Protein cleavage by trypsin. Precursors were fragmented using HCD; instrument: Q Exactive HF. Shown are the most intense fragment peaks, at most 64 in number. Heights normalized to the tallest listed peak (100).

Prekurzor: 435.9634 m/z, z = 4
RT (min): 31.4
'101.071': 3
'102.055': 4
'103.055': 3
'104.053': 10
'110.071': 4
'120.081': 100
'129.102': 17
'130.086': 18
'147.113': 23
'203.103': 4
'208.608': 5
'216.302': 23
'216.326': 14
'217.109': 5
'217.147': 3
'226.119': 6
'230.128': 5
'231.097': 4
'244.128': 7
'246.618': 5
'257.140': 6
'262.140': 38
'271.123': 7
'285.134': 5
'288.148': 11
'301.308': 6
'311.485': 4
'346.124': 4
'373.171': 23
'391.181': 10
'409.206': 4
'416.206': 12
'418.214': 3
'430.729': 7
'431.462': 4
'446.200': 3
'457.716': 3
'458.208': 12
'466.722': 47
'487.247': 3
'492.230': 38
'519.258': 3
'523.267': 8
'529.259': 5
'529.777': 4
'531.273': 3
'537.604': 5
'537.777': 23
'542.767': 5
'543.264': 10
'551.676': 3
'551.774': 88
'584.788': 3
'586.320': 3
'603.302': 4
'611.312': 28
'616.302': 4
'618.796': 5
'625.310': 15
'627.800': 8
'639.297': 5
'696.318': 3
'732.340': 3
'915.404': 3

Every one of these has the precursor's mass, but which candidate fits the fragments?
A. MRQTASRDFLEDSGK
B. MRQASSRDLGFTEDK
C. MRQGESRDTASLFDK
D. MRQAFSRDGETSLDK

Candidate B, MRQASSRDLGFTEDK.

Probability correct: 99%
Peak annotations: 120.081 -> F immonium, 551.774 -> b10++, 466.722 -> b8++, 492.230 -> y4, 262.140 -> y2, 373.171 -> y3-H2O, 147.113 -> y1, 130.086 -> y1-NH3, 129.102 -> y1-H2O, 625.310 -> b11++, 458.208 -> b8-NH3++, 416.206 -> b3, 288.148 -> b2, 543.264 -> b10-NH3++, 391.181 -> y3, 104.053 -> M immonium, 627.800 -> y11++, 523.267 -> b9++, 271.123 -> b2-NH3, 244.128 -> b4++, 618.796 -> y11-H2O++, 639.297 -> y5, 246.618 -> y4++, 542.767 -> b10-H2O++, 208.608 -> b3++, 203.103 -> internal TE-CO, 231.097 -> internal TE, 409.206 -> b7++, 346.124 -> internal TED, 616.302 -> b11-H2O++, 431.462 -> parent-H2O++++, 311.485 -> b8+++, 102.055 -> E immonium, 487.247 -> b4, 101.071 -> Q immonium, 915.404 -> b8-NH3, 446.200 -> internal SSRD, 457.716 -> b8-H2O++, 696.318 -> y6